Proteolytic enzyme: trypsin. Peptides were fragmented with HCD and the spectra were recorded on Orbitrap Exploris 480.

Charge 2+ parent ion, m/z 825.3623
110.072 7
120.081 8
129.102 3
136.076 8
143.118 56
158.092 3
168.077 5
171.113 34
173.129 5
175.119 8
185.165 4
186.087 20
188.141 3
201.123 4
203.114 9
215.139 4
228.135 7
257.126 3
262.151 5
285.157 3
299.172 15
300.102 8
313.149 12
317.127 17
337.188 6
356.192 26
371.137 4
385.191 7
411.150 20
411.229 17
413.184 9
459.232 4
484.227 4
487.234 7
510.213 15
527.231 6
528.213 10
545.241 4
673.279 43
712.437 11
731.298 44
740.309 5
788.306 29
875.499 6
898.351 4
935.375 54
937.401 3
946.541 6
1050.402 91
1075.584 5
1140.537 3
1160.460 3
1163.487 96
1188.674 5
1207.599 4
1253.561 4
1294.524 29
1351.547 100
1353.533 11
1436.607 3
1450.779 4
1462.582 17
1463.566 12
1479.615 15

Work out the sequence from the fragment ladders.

Neutral mass 1648.710 Da (precursor m/z 825.3623, 2+).

y series, C-terminal end first, starting from the mass of water plus a proton (19.018):
y1 175.119: +156.101 = R
y2 262.151: +87.032 = S
y3 411.150: +148.999 = C(+45.99)
y4 510.213: +99.063 = V
y5 673.279: +163.066 = Y
y6 788.306: +115.027 = D
y7 935.375: +147.069 = F
y8 1050.402: +115.027 = D
y9 1163.487: +113.085 = L/I
y10 1294.524: +131.037 = M
y11 1351.547: +57.023 = G
y12 1479.615: +128.068 = Q
Between the last y ion and the whole peptide (MH+): 170.10 = maybe A + V, or G + L/I; order not shown

b series from the N-terminal end, starting value H+ (1.007):
b2 171.113: +170.106 = maybe A + V, or G + L/I; order not shown
b3 299.172: +128.059 = Q
b4 356.192: +57.020 = G
b5 487.234: +131.042 = M

Result: [170.106 Da]QGMLDFDYVC(+45.99)SR, incomplete where a mass is shown. Any L could be I.

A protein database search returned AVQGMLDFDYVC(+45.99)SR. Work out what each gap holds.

170.106 Da is AV, whose residues add up to 170.106.
Peptide mass: 1648.705 Da (calculated).

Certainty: secure, 99%
Peak annotations: 175.12 [y1], 262.15 [y2], 411.15 [y3], 510.21 [y4], 673.28 [y5], 788.31 [y6], 935.38 [y7], 1050.40 [y8], 1163.49 [y9], 1294.52 [y10], 1351.55 [y11], 1479.62 [y12], 740.31 [y12++], 171.11 [b2], 299.17 [b3], 356.19 [b4], 487.23 [b5], 158.09 [y1-NH3], 1462.58 [y12-NH3], 731.30 [y12-H2O++], 143.12 [a2], 186.09 [internal QG], 228.14 [internal VQ], 285.16 [internal VQG], 317.13 [internal QGM], 120.08 [imm(F)], 136.08 [imm(Y)]